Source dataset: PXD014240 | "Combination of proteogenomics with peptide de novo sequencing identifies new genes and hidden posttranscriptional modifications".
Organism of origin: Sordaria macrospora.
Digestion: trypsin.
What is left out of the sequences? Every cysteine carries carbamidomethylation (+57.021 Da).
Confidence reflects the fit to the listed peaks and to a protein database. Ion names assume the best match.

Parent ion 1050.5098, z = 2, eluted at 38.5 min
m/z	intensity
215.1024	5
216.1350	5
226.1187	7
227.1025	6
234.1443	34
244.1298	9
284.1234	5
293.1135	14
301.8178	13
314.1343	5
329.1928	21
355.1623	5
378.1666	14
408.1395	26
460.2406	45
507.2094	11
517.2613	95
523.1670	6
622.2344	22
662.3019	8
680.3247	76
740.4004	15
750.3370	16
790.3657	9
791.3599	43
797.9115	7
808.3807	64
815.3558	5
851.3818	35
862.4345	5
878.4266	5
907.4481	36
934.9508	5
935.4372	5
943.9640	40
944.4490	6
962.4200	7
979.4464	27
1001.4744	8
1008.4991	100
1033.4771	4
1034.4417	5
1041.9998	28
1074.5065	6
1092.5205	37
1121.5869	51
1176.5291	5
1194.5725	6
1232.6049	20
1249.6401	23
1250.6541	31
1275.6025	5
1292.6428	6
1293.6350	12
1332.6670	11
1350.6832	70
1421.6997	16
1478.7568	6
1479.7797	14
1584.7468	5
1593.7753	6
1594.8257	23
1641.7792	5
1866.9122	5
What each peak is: y2 at 234.1443; y4 at 460.2406; y5 at 517.2613; y6 at 680.3247; y7 at 808.3807; y8 at 907.4481; y9 at 1008.4991; y10 at 1121.5869; y11 at 1249.6401; y12 at 1350.6832; b2 at 215.1024; b3 at 378.1666; b4 at 507.2094; b5 at 622.2344; b6 at 750.3370; b7 at 851.3818; b8 at 979.4464; b9 at 1092.5205; b11 at 1292.6428; y2-H2O at 216.1350; y7-H2O at 790.3657; y7-NH3 at 791.3599; y11-NH3 at 1232.6049; y12-H2O at 1332.6670; y16-NH3²⁺ at 934.9508; b8-NH3 at 962.4200; b9-H2O at 1074.5065; b10-NH3 at 1176.5291; b11-NH3 at 1275.6025; prec-NH3²⁺ at 1041.9998; int PE at 227.1025; int DK at 244.1298; int GPE at 284.1234; int YE at 293.1135; int PES at 314.1343; int DYE at 408.1395; int DYED at 523.1670; y11+i at 1250.6541
Match: VDYEDKTQITVQYGPESK
Reliability: 0.99
Other contenders: none in contention
Modifications: none | Elemental formula: C92H142N22O34 | Theoretical neutral mass: 2099.0059 Da | Precursor mass error: -0.4 ppm | Explained intensity: 80% | Bond coverage: 14 of 17 | Neutral mass: 2099.005 Da | Order not fixed by the main ion series: V1-D2, P15-E16, S17-K18